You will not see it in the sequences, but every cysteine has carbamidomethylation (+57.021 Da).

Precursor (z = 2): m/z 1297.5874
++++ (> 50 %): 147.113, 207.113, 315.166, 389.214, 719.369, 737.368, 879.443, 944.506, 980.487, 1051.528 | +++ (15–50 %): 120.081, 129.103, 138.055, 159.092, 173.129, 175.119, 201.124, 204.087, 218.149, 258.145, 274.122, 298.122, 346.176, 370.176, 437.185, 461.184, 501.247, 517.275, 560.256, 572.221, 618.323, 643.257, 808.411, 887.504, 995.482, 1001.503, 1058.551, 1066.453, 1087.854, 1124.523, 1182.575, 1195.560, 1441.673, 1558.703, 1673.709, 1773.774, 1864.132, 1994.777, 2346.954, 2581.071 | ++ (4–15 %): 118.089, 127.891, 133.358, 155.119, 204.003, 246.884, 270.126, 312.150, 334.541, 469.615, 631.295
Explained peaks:
ion	m/z
y1 +K	147.113
y3 +NQ	389.214
y4 +Q	517.275
y5 +T	618.323
y6 +T	719.369
y8 +EF	995.482
y9 +E	1124.523
y10 +A	1195.560
y13 +N[+0.9840]TF	1558.703
b2 +SL	201.124
b3 +N	315.166
b4 +W	501.247
y1-H2O	129.103
y2-NH3	258.145
a2	173.129
imm. F	120.081
imm. W	159.092
Leading candidate: SLNWSSFVDN[+0.9840]TFAEEFTTQNQK (prob. 0.99)
Modifications: deamidation on N10
Calculated mass: 2593.1609 Da
Mass error: -0.2 ppm
Share of listed intensity explained: 32%
Backbone bonds with an ion: 12 of 21
Source protein: LIM domain and actin-binding protein 1 (LIMA1, Q9UHB6)
Protein positions: 704-725
Species: Homo sapiens
Neutral mass: 2593.160 Da

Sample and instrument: Source organism: Homo sapiens. Recorded for this sample: material: kidney tissue; method: LC-MS/MS, Q Exactive HF. Enzymatic digestion was performed using trypsin. Acquired with HCD fragmentation.